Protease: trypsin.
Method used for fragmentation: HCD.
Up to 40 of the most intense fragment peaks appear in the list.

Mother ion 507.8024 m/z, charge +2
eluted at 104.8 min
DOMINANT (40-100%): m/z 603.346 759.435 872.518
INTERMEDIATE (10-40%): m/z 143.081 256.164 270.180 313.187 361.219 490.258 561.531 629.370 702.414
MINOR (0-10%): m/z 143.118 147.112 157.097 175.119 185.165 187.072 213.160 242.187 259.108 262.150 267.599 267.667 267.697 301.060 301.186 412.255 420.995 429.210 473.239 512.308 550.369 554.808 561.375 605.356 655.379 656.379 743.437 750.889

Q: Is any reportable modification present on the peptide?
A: Yes, the peptide has carbamylation on the N-terminus.

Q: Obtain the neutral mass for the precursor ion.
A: Taking the proton mass 1.00728 off the m/z and then multiplying by 2 gives 1013.590 Da.

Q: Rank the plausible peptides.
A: (carb)-VLGVLEVSR
Assignment confidence: 0.99

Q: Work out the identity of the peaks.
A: 143.08 b1, 157.10 internal GV, 175.12 y1, 185.17 internal VL-CO, 213.16 internal VL, 256.16 b2, 262.15 y2, 270.18 internal LGV, 313.19 b3, 361.22 y3, 412.26 b4, 473.24 y4-NH3, 490.26 y4, 603.35 y5, 702.41 y6, 759.44 y7, 872.52 y8

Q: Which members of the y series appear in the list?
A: y1, y2, y3, y4, y5, y6, y7 and y8.